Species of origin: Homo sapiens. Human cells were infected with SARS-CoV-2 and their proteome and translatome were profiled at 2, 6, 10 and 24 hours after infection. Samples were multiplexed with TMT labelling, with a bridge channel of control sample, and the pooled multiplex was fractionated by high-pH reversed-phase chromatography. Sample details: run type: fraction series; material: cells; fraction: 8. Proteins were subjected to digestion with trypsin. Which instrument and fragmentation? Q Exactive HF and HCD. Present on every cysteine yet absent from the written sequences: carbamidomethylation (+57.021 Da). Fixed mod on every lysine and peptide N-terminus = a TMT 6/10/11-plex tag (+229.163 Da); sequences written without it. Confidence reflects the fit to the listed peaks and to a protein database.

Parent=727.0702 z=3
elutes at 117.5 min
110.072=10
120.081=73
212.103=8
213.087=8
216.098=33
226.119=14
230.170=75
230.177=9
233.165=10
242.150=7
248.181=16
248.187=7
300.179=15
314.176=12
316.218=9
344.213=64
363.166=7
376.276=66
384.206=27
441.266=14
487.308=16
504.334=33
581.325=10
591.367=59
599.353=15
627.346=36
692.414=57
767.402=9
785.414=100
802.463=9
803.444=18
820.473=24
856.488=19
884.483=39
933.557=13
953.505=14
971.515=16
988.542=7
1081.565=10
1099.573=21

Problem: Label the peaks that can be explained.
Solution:
ion	m/z
immonium F	120.081
internal SQ	216.098
cleaved tag	230.170
internal LQ	242.150
a(1)	316.218
b(1)	344.213
internal SQF	363.166
y(1)	376.276
b(2)	441.266
y(2)-NH3	487.308
y(2)	504.334
y(3)	591.367
a(3)	599.353
b(3)	627.346
y(4)	692.414
b(5)-H2O	767.402
b(5)	785.414
y(5)-H2O	802.463
y(5)-NH3	803.444
y(5)	820.473
a(6)	856.488
b(6)	884.483
y(6)	933.557
b(7)-H2O	953.505
b(7)	971.515
b(8)-H2O	1081.565
b(8)	1099.573

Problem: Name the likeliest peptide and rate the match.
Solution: NPWTGVSQFLQTSQK
Chance of being right: 99%
Next best: nothing close